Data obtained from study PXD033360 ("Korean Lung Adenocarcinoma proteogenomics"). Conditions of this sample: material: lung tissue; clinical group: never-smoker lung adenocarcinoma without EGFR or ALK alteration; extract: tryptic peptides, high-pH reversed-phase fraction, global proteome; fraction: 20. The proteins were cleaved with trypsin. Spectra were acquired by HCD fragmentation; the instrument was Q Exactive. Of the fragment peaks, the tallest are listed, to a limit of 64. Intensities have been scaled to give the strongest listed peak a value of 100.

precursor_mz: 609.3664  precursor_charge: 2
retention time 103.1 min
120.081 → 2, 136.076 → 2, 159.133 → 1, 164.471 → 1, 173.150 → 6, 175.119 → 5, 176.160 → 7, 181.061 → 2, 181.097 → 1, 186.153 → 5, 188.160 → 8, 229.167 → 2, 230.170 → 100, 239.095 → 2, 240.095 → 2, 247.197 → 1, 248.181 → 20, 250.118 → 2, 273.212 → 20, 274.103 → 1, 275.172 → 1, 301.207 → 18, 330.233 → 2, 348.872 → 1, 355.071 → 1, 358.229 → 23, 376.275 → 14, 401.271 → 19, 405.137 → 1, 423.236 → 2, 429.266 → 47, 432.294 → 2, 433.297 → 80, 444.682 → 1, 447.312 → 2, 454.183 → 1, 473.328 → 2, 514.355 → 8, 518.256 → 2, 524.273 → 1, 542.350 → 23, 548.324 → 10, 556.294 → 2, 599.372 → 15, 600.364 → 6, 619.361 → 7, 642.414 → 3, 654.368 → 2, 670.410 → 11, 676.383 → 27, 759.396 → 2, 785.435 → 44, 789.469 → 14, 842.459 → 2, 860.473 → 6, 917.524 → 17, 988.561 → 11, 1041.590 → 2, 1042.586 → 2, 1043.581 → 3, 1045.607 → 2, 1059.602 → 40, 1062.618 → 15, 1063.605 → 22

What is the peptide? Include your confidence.
[TMT6plex]-AGALGADGK[TMT6plex]
Conf.: 99%

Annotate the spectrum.
intact tag = 230.170, a_1 = 273.212, b_1 = 301.207, a_2 = 330.233, b_2 = 358.229, y_1 = 376.275, a_3 = 401.271, b_3 = 429.266, y_2 = 433.297, a_4 = 514.355, b_4 = 542.350, y_3 = 548.324, b_5 = 599.372, parent-18(2+) = 600.364, y_4 = 619.361, a_6 = 642.414, b_6 = 670.410, y_5 = 676.383, b_7 = 785.435, y_6 = 789.469, b_8 = 842.459, y_8 = 917.524